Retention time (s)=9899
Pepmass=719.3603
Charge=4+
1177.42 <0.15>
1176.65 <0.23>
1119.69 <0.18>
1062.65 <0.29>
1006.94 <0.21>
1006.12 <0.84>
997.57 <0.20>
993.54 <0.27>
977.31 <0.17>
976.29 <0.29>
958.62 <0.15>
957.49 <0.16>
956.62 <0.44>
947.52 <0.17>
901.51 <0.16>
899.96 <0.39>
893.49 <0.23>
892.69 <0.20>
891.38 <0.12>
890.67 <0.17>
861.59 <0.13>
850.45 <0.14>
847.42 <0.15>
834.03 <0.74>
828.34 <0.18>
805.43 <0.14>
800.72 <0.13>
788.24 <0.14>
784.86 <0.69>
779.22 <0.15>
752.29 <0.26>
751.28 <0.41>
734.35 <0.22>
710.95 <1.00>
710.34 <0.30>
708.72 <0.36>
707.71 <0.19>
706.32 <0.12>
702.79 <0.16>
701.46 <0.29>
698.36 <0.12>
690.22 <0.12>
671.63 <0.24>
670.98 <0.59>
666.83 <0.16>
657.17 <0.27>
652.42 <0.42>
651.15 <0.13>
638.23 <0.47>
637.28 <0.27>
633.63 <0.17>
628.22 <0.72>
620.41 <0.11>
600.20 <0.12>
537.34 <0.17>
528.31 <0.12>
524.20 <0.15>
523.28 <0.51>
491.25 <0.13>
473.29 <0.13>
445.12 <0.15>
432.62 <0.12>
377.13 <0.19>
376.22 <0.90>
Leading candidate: IYSHDGTDSPPDADEVVIVLNNFK(+229.16) - 99%
Modified residues: a TMT 6/10/11-plex tag on K24 | Molecular formula: C125[13C]4H197N30[15N]O43 | Monoisotopic mass: 2873.4286 Da | Mass error: -5.7 ppm | Intensity explained: 41% | Taxon: Homo sapiens | Observed mass: 2873.412 Da | Residues whose order the peaks leave open: I1-D8, P11-E15
Peak assignments:
* 376.22 = y1
* 377.13 = y1 isotope
* 445.12 = b8++
* 523.28 = y2
* 524.20 = y2 isotope
* 537.34 = b10++
* 637.28 = y3
* 734.35 = y4-NH3
* 751.28 = y4
* 752.29 = y4 isotope
* 800.72 = b15++
* 847.42 = y5-NH3
* 850.45 = b16++
* 899.96 = b17++
* 901.51 = y14++
* 947.52 = b18-H2O++
* 956.62 = b18++
* 976.29 = b9
* 977.31 = b9 isotope
* 993.54 = y16++
* 1006.12 = b19++
* 1062.65 = b20++
* 1119.69 = b21++
* 1176.65 = b22++

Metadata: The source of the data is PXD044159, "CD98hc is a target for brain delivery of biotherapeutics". The sample is from Homo sapiens. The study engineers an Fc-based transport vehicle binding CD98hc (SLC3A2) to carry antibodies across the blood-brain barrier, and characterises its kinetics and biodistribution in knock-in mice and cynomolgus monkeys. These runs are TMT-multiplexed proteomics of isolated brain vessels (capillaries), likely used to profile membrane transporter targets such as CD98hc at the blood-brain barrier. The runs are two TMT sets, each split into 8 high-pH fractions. Brain capillaries lysed in DDM buffer, sonicated, reduced/alkylated, TCA-precipitated, LysC/trypsin digested, TMT 10-plex labelled, pooled, high-pH reversed-phase fractionated into 8 fractions; LC-MS2/MS3 on Orbitrap Fusion. Digestion of the proteins employed trypsin. The measurements used Orbitrap Fusion as the mass spectrometer and CID for fragmentation. Expect fragment mass errors of up to 0.5 m/z.